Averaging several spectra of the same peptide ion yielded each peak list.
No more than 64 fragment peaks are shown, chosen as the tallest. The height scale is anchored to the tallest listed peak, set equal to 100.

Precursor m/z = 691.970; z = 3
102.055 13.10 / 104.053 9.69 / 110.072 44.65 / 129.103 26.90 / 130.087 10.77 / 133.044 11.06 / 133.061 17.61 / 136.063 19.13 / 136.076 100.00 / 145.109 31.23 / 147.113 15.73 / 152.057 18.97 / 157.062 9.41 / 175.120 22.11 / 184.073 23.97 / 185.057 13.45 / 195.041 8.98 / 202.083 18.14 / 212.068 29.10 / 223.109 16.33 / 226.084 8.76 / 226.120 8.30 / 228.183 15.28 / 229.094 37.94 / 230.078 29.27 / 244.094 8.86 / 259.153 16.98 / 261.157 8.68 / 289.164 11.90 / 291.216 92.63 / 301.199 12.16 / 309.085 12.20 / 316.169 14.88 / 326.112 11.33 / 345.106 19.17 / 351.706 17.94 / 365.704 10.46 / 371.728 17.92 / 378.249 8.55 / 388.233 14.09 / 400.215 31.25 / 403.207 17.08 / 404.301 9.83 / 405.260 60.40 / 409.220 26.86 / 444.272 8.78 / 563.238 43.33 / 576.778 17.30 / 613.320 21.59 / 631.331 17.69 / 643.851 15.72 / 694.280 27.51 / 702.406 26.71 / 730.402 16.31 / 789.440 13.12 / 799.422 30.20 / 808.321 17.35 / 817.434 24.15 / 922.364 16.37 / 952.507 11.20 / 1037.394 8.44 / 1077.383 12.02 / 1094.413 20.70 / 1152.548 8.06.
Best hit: (itraq4)-RGEGSVSYGDNNMC(cam)NNR [99%]
Modified residues: an iTRAQ 4-plex tag on the N-terminus and carbamidomethylation on C14
Formula: C77[13C]3H128N29[15N]O31S2
Backbone bonds with an ion: 12 of 16
Residues whose order the peaks leave open: R1-S5
Peaks accounted for: 175.120 = y1; 289.164 = y2; 403.207 = y3; 563.238 = y4; 694.280 = y5; 808.321 = y6; 922.364 = y7; 1037.394 = y8; 1094.413 = y9; 631.331 = b5; 316.169 = b5^2+; 730.402 = b6; 365.704 = b6^2+; 817.434 = b7; 409.220 = b7^2+; 1152.548 = b10; 576.778 = b10^2+; 1077.383 = y9-17; 613.320 = b5-18; 799.422 = b7-18; 400.215 = b7-18^2+; 702.406 = a6; 789.440 = a7; 202.083 = internal DN-28; 226.084 = internal GEG-18; 229.094 = internal NN; 230.078 = internal DN; 244.094 = internal GEG; 102.055 = Imm-E; 104.053 = Imm-M; 133.044 = Imm-C(cam); 136.076 = Imm-Y; 145.109 = intact tag

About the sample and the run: Organism of origin: Plasmodium falciparum. Fragmentation mode: HCD.